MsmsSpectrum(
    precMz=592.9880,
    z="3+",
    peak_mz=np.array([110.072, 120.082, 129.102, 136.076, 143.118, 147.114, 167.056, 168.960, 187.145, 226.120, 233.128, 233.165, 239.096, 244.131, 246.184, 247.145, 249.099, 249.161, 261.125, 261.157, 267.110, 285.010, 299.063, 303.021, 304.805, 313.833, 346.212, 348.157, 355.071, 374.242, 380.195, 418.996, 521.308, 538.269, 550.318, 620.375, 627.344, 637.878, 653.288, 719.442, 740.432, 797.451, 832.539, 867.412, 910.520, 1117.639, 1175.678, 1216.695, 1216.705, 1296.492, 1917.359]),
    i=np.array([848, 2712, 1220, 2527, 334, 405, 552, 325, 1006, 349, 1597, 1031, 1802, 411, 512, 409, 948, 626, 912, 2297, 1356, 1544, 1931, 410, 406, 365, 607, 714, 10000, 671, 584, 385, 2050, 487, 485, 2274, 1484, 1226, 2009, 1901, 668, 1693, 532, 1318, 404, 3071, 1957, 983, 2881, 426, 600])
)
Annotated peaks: y4 538.27, y5 +D 653.29, y7 +TI 867.41, b5 627.34, b6 +L 740.43, b7 +G 797.45, b8 +L 910.52, y4-17(2+) 261.13, Imm-F 120.08
Candidate: RVEELLGLTIDDFTR
Match probability: 0.90
Alternative assignments: none
Matched intensity: 18%
Bond coverage: 6 of 14
From protein: Nuclease SbcCD subunit C (sbcC, O06714)
Position in protein: 131-145
Organism: Bacillus subtilis

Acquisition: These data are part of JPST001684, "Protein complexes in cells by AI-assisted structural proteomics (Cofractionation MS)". Source species: Bacillus subtilis subsp. subtilis str. 168. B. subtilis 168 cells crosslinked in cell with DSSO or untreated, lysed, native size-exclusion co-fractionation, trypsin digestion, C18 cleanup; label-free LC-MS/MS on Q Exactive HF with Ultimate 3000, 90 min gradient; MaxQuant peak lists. Sample details: strain: 168. The proteins were cleaved with trypsin.